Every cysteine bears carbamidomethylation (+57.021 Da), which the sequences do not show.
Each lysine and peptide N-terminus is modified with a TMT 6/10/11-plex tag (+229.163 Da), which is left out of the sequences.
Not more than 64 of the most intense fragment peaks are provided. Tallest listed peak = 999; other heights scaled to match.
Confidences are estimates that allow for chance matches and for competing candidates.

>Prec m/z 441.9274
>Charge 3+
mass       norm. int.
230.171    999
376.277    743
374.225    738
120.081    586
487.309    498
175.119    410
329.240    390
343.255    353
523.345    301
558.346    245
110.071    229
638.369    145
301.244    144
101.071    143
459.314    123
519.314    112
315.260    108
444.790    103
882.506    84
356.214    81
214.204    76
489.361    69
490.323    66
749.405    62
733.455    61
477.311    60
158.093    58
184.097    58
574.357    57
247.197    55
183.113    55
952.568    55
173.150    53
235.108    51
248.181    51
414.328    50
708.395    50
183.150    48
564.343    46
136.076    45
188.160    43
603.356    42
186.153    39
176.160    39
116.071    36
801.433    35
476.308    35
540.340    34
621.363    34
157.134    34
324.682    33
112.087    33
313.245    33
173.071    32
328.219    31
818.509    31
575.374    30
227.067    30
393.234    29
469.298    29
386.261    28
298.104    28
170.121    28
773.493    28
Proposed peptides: {"QLSENFK": "75%"}
Precursor neutral mass: 1322.760 Da
Fragment ions: y1 at 376.277 | y2 at 523.345 | b3 at 558.346 | b5 at 801.433 | y4-NH3 at 749.405 | b3-H2O at 540.340 | immonium Q at 101.071 | immonium F at 120.081 | cleaved tag at 230.171

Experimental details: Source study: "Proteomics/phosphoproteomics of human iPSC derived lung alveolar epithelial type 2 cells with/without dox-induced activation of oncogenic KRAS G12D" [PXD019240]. Sample source (organism): Homo sapiens. Conditions of this sample: strain: iPSC line with NKX2-1 GFP and SFTPC tdTomato reporters; material: iPSC-derived alveolar epithelial type 2 cells; genotype: doxycycline-inducible KRAS G12D in AAVS1; extract: whole proteome; tmt mix: doxycycline vs vehicle. For digestion, trypsin was used. Acquisition was done on Q Exactive HF-X. Fragment m/z values are singly charged equivalents where a charge could be assigned, and as recorded otherwise.